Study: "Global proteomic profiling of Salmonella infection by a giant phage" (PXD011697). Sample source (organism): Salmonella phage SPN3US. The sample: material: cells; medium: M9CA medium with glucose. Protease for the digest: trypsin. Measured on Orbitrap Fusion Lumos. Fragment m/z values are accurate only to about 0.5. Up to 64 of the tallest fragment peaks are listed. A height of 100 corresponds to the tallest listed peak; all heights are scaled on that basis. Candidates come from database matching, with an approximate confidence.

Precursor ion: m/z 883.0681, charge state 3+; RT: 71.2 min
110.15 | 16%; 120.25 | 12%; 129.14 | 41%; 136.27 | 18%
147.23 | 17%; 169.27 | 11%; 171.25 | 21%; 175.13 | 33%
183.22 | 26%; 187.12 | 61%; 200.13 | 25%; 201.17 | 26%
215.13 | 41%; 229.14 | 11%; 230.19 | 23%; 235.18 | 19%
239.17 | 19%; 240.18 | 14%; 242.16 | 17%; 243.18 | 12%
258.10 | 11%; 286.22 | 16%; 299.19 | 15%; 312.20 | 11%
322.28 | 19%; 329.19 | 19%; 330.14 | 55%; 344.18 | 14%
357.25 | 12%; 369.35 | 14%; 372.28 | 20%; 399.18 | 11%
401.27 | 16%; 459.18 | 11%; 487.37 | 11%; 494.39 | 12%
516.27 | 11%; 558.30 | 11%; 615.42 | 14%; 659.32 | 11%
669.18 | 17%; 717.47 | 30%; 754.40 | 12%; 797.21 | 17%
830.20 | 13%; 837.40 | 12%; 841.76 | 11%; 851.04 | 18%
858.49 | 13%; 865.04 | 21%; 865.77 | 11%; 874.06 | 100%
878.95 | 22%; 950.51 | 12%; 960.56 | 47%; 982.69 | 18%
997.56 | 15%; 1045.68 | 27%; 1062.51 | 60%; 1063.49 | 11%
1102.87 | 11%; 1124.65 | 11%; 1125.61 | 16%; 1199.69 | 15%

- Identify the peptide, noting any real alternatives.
  DVDLDGIYYC[+57.0215]PHHPQGSIEEFR, 0.99

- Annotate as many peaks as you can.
  immonium H = 110.15; y1 = 175.13; a2 = 187.12; b2 = 215.13; b3-H2O = 312.20; y2 = 322.28; b3 = 330.14; b5 = 558.30; b6 = 615.42; y12++ = 717.47; y7 = 837.40; b14++ = 841.76; y14++ = 878.95; y15++ = 960.56; y17++ = 1045.68; y9 = 1062.51; y9 isotope = 1063.49; y18++ = 1102.87; y10 = 1199.69

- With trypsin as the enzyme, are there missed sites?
  No missed cleavages.

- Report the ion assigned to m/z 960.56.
  It is y15++ at m/z 960.56: the last 15 residues (YYCPHHPQGSIEEFR), charge 2+.

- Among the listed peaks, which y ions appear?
  y1, y2, y7, y9, y10, y12, y14, y15, y17 and y18.

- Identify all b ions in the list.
  b2, b3, b5, b6 and b14.